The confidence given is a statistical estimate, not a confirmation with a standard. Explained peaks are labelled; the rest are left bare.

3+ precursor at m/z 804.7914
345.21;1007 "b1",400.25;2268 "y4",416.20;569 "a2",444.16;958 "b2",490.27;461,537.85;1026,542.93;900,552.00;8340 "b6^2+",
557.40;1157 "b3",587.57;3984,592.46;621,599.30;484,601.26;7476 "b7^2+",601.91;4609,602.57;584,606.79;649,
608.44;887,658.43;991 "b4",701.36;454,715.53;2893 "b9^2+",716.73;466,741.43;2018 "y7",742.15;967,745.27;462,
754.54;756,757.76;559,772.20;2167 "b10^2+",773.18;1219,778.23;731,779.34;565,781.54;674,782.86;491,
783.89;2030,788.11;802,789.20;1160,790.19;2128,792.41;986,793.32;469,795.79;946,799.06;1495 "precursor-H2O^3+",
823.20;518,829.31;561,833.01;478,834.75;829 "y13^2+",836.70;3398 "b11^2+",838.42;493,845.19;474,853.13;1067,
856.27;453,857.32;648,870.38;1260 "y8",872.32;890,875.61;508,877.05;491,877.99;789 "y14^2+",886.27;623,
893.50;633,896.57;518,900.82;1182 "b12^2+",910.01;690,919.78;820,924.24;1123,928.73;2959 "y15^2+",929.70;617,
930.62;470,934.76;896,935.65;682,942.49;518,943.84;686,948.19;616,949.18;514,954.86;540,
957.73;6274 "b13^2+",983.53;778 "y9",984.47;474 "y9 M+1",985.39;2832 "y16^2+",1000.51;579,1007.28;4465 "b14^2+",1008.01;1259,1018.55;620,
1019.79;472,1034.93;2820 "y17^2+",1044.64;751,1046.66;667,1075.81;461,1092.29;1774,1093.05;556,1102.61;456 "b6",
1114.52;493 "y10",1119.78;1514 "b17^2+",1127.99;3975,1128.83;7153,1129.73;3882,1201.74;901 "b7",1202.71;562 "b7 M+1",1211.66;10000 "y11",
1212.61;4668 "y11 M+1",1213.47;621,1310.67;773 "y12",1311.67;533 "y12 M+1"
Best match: [TMT6plex]-DVITSK[TMT6plex]VPMLEQNVPGAR
ID confidence: confident, 99%
Elemental formula: C100[13C]8H184N26[15N]2O31S; Theoretical neutral mass: 2411.3612 Da; Backbone bonds with an ion: 15 of 17; Source protein: Sulfotransferase 1B1 (Sult1b1, P52847); Precursor neutral mass: 2411.352 Da

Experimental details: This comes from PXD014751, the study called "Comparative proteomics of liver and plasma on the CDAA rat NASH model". The biological source of the sample is Rattus norvegicus. The protease used was trypsin. Measured on Orbitrap Fusion Lumos (CID). Fragment tolerance: 0.5 m/z.